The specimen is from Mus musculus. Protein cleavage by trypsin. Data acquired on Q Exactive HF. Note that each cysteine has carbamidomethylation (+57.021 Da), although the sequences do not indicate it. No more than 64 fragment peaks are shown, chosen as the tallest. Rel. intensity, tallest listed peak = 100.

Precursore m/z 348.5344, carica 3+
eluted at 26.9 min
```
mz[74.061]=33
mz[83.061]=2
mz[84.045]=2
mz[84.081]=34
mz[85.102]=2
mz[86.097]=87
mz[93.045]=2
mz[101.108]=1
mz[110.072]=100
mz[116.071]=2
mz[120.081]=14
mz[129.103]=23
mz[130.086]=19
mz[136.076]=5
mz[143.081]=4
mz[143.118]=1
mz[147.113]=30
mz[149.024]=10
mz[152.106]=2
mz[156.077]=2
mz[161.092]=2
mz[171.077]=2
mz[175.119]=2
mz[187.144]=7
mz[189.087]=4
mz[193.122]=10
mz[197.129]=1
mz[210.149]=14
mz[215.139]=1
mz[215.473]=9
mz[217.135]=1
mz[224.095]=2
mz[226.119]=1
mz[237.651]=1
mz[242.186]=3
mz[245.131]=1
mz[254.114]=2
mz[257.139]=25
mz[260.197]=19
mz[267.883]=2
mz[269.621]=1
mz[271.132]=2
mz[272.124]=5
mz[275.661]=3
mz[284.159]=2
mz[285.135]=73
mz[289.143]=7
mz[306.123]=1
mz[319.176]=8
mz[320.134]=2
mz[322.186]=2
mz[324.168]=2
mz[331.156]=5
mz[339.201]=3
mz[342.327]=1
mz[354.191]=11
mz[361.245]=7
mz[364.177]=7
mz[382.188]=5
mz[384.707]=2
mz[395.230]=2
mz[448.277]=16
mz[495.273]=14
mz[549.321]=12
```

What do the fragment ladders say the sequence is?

Precursor record: m/z 348.5344 | charge 3+ | neutral mass 1042.581 Da.

From a start of water plus a proton (19.018), the y ions read from the C-terminal end:
y1 147.113: +128.095 = K
y2 260.197: +113.084 = L/I
y3 361.245: +101.048 = T
y4 448.277: +87.032 = S
y5 549.321: +101.044 = T
Gap from the last y ion to MH+: 494.27 = a gap, not read here

The b-ion series, read from the N-terminus, with a start of 1.007 (one proton):
b2 285.135: +284.128 = perhaps F + H (order unknown)
b3 382.188: +97.053 = P
b4 495.273: +113.085 = L/I

These singly charged ions give only part of the sequence: (284.128 Da)PLTSTLK. Read L as L or I.

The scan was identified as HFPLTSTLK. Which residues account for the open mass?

HF accounts for the 284.128 gap (calc. 284.127).
The peptide's calculated mass is 1042.581 Da.

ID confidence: 0.99
Annotated peaks: {"y1 +K": 147.113, "y1++": 74.061, "y2 +L": 260.197, "y3 +T": 361.245, "y4 +S": 448.277, "y5 +T": 549.321, "b2 +HF": 285.135, "b3 +P": 382.188, "b4 +L": 495.273, "y1-H2O": 129.103, "y1-NH3": 130.086, "y2-H2O": 242.186, "b3-H2O": 364.177, "a2": 257.139, "a3": 354.191, "int TS-CO": 161.092, "int TS-H2O": 171.077, "int LT-CO": 187.144, "int TS": 189.087, "int LT-H2O": 197.129, "int LT": 215.139, "Imm-K-NH3": 84.081, "Imm-L/I": 86.097, "Imm-K": 101.108, "Imm-H": 110.072, "Imm-F": 120.081}